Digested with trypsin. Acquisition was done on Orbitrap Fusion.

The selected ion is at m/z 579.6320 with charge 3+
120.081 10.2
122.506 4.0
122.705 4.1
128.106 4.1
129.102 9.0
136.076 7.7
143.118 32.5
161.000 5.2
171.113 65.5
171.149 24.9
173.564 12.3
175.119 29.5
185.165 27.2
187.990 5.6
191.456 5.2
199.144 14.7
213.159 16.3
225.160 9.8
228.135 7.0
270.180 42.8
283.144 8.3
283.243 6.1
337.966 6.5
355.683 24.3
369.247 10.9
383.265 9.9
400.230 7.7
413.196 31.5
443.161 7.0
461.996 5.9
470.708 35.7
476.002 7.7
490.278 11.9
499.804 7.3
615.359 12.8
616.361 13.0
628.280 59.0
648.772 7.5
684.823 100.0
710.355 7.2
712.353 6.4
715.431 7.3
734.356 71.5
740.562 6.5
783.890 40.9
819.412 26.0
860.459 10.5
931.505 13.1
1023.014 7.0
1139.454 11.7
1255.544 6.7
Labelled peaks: 175.119 is y1 +R, 710.355 is y5, 355.683 is y5++, 413.196 is y6++ +D, 470.708 is y7++ +D, 1255.544 is y10 +VTD, 628.280 is y10++, 684.823 is y11++ +I, 734.356 is y12++ +V, 783.890 is y13++ +V, 819.412 is y14++ +A, 171.113 is b2 +VA, 270.180 is b3 +V, 369.247 is b4 +V, 1139.454 is y9-NH3, 143.118 is a2, 171.149 is internal-VV-CO, 185.165 is internal-VI-CO, 199.144 is internal-VV, 213.159 is internal-VI, 383.265 is internal-AVVI, 136.076 is imm(Y)
Top hit: VAVVIVTDDDTYRDR (prob. 0.99)
Molecular formula: C74H121N21O27; Bonds covered: 9 of 14; Measured neutral mass: 1735.874 Da